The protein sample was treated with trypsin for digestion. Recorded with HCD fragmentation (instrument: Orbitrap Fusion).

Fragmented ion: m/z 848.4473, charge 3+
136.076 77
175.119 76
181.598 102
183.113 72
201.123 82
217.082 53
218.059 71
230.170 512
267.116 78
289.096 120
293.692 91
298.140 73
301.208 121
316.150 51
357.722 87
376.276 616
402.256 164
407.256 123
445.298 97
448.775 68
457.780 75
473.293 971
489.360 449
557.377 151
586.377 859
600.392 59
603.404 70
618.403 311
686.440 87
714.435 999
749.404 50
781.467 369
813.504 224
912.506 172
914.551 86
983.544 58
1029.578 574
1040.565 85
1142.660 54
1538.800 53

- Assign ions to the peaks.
    376.276 y_1+
  489.360 y_2+
  618.403 y_3+
  781.467 y_4+
  912.506 y_5+
  983.544 y_6+
  1040.565 y_7+
  301.208 b_1+
  402.256 b_2+
  473.293 b_3+
  586.377 b_4+
  714.435 b_5+
  813.504 b_6+
  914.551 b_7+
  1029.578 b_8+
  1142.660 b_9+
  600.392 y_3-H2O+
  445.298 a_3+
  686.440 a_5+
  183.113 int(VT-H2O)
  201.123 int(VT)
  217.082 int(TD)
  218.059 int(GC[Carbamidomethyl])
  289.096 int(C[Carbamidomethyl]GA)
  298.140 int(VTD-H2O)
  316.150 int(VTD)
  136.076 Y immonium
  230.170 whole tag

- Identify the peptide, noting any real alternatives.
  [TMT6plex]-ATAIQVTDISGGC[Carbamidomethyl]GAMYEIK[TMT6plex] (99%)

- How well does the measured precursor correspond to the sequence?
  The computed m/z is 848.4465; the error is therefore +0.9 ppm.

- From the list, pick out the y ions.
  y1, y2, y3, y4, y5, y6 and y7.